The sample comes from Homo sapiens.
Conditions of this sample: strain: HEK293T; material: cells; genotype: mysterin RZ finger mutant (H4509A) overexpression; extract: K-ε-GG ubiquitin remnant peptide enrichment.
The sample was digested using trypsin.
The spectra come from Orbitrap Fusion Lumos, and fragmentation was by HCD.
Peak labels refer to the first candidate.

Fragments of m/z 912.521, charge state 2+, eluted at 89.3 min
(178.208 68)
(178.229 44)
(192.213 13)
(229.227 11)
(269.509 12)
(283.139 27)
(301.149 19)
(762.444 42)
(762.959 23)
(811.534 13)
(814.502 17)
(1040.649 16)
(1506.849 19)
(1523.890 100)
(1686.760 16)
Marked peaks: 283.139 is b3-H2O; 301.149 is b3; 762.444 is y13++; 1040.649 is y8; 1506.849 is y13-NH3; 1523.890 is y13
Putative IDs:
1) NSVPLSDALLNK(+114.04)LIGR, 60%
2) none of these, 40%